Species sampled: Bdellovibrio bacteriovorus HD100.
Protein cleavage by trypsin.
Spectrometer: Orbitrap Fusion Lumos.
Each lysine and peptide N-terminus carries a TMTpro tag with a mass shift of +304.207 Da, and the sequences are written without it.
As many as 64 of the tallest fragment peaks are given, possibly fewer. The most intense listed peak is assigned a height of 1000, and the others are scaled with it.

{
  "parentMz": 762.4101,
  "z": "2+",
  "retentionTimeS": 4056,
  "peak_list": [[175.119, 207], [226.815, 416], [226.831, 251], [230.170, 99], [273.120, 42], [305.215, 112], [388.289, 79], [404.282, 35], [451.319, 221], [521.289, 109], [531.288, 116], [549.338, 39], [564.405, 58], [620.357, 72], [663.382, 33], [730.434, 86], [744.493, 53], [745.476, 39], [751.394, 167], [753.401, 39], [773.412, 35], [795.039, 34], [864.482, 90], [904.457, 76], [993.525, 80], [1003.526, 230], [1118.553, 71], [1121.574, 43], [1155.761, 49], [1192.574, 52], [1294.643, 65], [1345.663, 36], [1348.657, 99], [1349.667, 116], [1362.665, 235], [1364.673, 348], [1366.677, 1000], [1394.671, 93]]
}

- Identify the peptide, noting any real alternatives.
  {"TDVMLEQLDR": 0.90}

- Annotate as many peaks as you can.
  * 175.119 = y1
* 273.120 = y2-NH3
* 305.215 = intact tag
* 521.289 = b2
* 531.288 = y4
* 620.357 = b3
* 751.394 = b4
* 753.401 = parent-H2O²⁺
* 773.412 = y6
* 864.482 = b5
* 904.457 = y7
* 993.525 = b6
* 1003.526 = y8
* 1118.553 = y9
* 1121.574 = b7